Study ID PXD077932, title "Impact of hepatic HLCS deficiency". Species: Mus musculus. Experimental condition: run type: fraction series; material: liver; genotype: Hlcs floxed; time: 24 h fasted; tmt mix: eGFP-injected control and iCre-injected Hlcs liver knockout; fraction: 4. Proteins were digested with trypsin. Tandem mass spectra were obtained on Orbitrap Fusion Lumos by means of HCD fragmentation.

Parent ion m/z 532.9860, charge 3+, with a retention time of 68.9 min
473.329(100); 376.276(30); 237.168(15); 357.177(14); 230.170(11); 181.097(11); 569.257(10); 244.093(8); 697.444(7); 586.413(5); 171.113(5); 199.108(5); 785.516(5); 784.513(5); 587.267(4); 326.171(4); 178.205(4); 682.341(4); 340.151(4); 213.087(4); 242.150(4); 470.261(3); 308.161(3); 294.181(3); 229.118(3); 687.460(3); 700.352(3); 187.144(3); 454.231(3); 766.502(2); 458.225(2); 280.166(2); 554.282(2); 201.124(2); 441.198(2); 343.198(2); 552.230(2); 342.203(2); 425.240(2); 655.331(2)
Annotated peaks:
y1 +K[TMT6plex] 376.276
y2 +P 473.329
y2²⁺ 237.168
y3 +L 586.413
y4 +T 687.460
y5 +P 784.513
b5 587.267
b6 +L 700.352
y5-H2O 766.502
b2-H2O 213.087
b3-H2O 326.171
b4-H2O 454.231
b5-H2O 569.257
b6-H2O 682.341
internal-PT-CO 171.113
internal-PT-H2O 181.097
internal-PT 199.108
internal-DL-CO 201.124
internal-DL 229.118
internal-LQ 242.150
internal-QD 244.093
internal-DLL 342.203
internal-TLQ 343.198
internal-LQD 357.177
internal-TLQD 458.225
internal-LQDL 470.261
whole tag 230.170
y5 13C 785.516
Best match: ETLQDLLPTLPK[TMT6plex]
Confidence in the match: 99%
PTMs: a TMT 6/10/11-plex tag on K12; Theoretical neutral mass: 1595.9337 Da; Explained intensity: 88%; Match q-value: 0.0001; Protein: SEC14-like protein 4 (Sec14l4, Q8R0F9); Species: Mus musculus; Measured neutral mass: 1595.936 Da; Order taken from the database: E1-D5